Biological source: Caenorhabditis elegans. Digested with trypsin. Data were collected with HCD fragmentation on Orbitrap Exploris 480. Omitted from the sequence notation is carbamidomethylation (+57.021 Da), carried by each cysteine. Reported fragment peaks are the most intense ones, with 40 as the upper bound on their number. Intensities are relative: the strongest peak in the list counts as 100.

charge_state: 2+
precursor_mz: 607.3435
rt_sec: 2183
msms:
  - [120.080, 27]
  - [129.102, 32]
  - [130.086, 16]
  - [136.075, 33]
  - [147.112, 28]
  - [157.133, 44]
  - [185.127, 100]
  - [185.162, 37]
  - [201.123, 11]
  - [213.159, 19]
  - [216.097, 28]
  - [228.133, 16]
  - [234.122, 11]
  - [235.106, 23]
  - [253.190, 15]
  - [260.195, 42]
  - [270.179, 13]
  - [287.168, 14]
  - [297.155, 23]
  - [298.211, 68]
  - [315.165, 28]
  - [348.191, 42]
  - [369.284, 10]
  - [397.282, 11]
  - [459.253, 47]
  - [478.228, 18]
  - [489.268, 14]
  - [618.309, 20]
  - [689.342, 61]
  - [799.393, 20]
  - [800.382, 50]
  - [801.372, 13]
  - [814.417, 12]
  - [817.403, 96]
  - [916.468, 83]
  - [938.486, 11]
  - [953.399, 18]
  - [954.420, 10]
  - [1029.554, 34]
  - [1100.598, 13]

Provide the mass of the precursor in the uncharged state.
With 1.00728 as the proton mass, (m/z − 1.00728) × 2 = 1212.672 Da.

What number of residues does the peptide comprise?
11 residues.

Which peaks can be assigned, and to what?
y1 (147.11), y2 (260.20), y4 (489.27), y5 (618.31), y6 (689.34), y7 (817.40), y8 (916.47), y9 (1029.55), y10 (1100.60), b2 (185.13), b3 (298.21), b4 (397.28), y1-H2O (129.10), y1-NH3 (130.09), y7-H2O (799.39), y7-NH3 (800.38), a2 (157.13), a4 (369.28), int LV-CO (185.16), int LV (213.16), int VQ (228.13)

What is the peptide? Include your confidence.
LALVQAENDIK, almost certain

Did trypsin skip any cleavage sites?
None.